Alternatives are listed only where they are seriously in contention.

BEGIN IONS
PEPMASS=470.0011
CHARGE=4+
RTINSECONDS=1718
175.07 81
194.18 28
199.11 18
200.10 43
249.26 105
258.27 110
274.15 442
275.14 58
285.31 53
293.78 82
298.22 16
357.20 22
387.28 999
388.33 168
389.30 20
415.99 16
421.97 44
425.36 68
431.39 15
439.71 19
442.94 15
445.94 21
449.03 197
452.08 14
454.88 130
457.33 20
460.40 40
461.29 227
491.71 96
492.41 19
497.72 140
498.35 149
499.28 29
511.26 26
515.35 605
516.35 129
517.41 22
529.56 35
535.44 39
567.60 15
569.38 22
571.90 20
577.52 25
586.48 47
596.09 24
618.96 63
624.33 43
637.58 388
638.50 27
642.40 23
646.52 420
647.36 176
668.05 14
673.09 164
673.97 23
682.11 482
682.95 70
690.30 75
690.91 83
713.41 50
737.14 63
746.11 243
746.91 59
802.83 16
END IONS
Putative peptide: FGGHVVQGHVDGTAQLVR (very high)
Formula: C82H129N27O24
Theoretical neutral mass: 1875.9704 Da
Precursor mass error: +2.6 ppm
Matched intensity: 69%
Cleavages seen: 8 of 17
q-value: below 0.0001
Annotated peaks:
- 175.07: y1
- 194.18: y3++
- 200.10: b4++
- 258.27: y4++
- 274.15: y2
- 293.78: y5++
- 387.28: y3
- 388.33: y3 isotope
- 460.40: b9++
- 497.72: b15+++
- 498.35: b5 or y4-NH3
- 515.35: y4
- 516.35: y4 isotope
- 586.48: y5
- 637.58: b13-H2O++
- 646.52: b13++
- 673.09: b14-H2O++
- 682.11: b14++
- 690.30: y13++
- 746.11: b15++

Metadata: Species: Cutibacterium granulosum DSM 20700. The digest was prepared with trypsin. The peptide ions were fragmented by CID; the mass spectrometer was Orbitrap Fusion Lumos. The fragment scans are low resolution (about ±0.5 m/z).